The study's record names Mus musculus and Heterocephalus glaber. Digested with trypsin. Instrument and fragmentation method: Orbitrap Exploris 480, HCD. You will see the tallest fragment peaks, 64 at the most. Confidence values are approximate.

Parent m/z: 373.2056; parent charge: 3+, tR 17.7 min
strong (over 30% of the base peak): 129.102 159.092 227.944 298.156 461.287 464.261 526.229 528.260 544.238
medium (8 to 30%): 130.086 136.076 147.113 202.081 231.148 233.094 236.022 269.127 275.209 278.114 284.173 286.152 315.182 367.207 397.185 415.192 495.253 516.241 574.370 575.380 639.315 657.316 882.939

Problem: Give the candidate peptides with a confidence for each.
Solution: EREELWKK [99%]

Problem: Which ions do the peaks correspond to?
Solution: {"y1": 147.113, "y2": 275.209, "y3": 461.287, "y3^2": 231.148, "y4": 574.370, "b2": 286.152, "b3": 415.192, "b4": 544.238, "b5": 657.316, "y1-H2O": 129.102, "y1-NH3": 130.086, "b2-NH3": 269.127, "b3-H2O": 397.185, "b4-H2O": 526.229, "b5-H2O": 639.315, "a4": 516.241, "p-H2O^3": 367.207, "WK internal": 315.182, "W immonium": 159.092}

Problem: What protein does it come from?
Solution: Serine/threonine-protein phosphatase 2A 56 kDa regulatory subunit alpha isoform (Ppp2r5a, Q6PD03, Mus musculus), residues 450 to 457 (not unique: other genes encoding it, 6).